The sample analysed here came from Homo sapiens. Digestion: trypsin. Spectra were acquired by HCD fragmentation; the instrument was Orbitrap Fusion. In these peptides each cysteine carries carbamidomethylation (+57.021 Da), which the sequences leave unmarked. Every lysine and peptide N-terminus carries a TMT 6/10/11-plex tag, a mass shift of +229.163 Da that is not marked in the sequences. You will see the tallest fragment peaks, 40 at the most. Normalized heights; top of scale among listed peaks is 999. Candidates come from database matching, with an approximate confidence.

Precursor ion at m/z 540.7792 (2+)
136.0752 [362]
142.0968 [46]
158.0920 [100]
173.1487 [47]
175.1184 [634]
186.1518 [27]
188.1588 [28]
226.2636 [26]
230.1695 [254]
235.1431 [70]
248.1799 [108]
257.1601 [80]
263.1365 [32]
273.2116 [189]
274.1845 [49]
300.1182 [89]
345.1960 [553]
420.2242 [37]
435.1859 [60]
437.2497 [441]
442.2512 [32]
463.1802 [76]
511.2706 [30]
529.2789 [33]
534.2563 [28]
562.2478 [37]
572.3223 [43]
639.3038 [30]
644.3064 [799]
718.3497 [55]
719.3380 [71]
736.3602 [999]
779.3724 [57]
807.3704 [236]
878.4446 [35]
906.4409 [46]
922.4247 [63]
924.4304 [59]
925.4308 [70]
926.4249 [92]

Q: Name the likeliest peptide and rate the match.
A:
1. DPSDYVR | 99%

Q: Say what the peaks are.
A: 736.3602 (y(6)), 644.3064 (b(4)), 175.1184 (y(1)), 345.1960 (b(1)), 437.2497 (y(3)), 136.0752 (immonium Y), 230.1695 (tag ion), 807.3704 (b(5)), 158.0920 (y(1)-17), 300.1182 (int(PSD)), 257.1601 (y(2)-17), 463.1802 (int(PSDY)), 719.3380 (y(6)-17), 235.1431 (int(YV-28)), 779.3724 (a(5)), 718.3497 (y(6)-18), 274.1845 (y(2)), 906.4409 (b(6)), 562.2478 (int(PSDYV)), 420.2242 (y(3)-17), 878.4446 (a(6)), 529.2789 (b(3)), 263.1365 (int(YV)), 442.2512 (b(2)), 639.3038 (y(5)), 511.2706 (b(3)-18)

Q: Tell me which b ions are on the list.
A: b1, b2, b3, b4, b5 and b6.